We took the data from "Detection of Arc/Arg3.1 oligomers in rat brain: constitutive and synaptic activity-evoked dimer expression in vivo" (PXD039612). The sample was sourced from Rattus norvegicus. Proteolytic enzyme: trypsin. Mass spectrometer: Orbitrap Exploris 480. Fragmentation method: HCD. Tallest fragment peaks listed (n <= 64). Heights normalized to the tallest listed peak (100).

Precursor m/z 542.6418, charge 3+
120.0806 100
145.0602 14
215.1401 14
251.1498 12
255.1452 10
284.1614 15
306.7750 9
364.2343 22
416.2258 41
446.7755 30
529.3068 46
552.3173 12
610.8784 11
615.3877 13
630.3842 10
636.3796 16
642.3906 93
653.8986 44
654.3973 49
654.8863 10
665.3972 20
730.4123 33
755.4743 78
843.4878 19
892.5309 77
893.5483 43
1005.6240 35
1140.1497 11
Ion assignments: 416.2258 y4, 529.3068 y5, 642.3906 y6, 755.4743 y7, 892.5309 y8, 446.7755 y8++, 1005.6240 y9, 653.8986 y12++, 255.1452 y2-NH3, 145.0602 a2, 215.1401 TI internal, 251.1498 LH internal, 364.2343 ILH internal, 120.0806 F immonium, 654.3973 y12++ isotope
Call: DGFSTILHLLLGSPR (0.90)
Molecular formula: C74H120N20O21; Calculated monoisotopic mass: 1624.8937 Da; Mass error: +6.1 ppm; Order not shown by the fragments: D1-F3, S4-I6, G12-R15